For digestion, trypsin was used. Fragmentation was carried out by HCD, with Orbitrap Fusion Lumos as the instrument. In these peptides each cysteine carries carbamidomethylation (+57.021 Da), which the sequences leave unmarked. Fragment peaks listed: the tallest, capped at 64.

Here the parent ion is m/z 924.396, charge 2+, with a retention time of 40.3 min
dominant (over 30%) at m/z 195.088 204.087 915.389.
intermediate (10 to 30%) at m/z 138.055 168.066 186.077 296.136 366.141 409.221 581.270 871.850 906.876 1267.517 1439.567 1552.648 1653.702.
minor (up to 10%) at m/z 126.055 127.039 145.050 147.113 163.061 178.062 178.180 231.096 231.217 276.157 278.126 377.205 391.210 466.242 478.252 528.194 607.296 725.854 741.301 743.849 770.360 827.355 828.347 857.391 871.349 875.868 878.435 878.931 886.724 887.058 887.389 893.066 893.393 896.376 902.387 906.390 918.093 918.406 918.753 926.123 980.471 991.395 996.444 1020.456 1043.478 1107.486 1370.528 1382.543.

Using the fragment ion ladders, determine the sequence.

Precursor m/z = 924.396, charge = 2+, neutral mass = 1846.777 Da.

With water plus a proton (19.018) as the starting point, the y ladder from the C-terminus reads:
y1 147.113: +128.095 = K
y2 276.157: +129.044 = E
y3 377.205: +101.048 = T
y4 478.252: +101.047 = T
y5 607.296: +129.044 = E
y6 770.360: +163.064 = Y
y7 857.391: +87.031 = S
y8 1020.456: +163.065 = Y
y9 1107.486: +87.030 = S
y10 1267.517: +160.031 = C(+57.02)
y11 1382.543: +115.026 = D
y12 1439.567: +57.024 = G
y13 1552.648: +113.081 = L/I
y14 1653.702: +101.054 = T
Delta mass, final y ion to intact peptide (MH+): 194.08 = tentatively G + H, order unknown

b series | from N-terminus | start H+ (1.007):
b2 195.088: +194.081 = tentatively G + H, order unknown
b3 296.136: +101.048 = T
b4 409.221: +113.085 = L/I
b5 466.242: +57.021 = G
b6 581.270: +115.028 = D
b7 741.301: +160.031 = C(+57.02)
b9 991.395: +250.094 = tentatively S + Y, order unknown
b ion 1370.528: +379.133 = a gap, left open

Together the steps give <194.081>TLGDCSYSYETTEK, with each open stretch written as its mass. Leu and Ile weigh the same, so both are written L.

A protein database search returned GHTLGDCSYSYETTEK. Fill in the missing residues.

194.081 Da is GH, whose residues add up to 194.080.
Its calculated mass is 1846.768 Da, and the precursor gives 1846.777.

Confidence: almost certain
Peaks accounted for:
147.113 → y1+
276.157 → y2+
377.205 → y3+
478.252 → y4+
607.296 → y5+
770.360 → y6+
857.391 → y7+
1020.456 → y8+
1107.486 → y9+
1267.517 → y10+
1382.543 → y11+
1439.567 → y12+
1552.648 → y13+
1653.702 → y14+
827.355 → y14++
195.088 → b2+
296.136 → b3+
409.221 → b4+
466.242 → b5+
581.270 → b6+
741.301 → b7+
991.395 → b9+
1370.528 → b12+
278.126 → b3-H2O+
391.210 → b4-H2O+
915.389 → prec-H2O++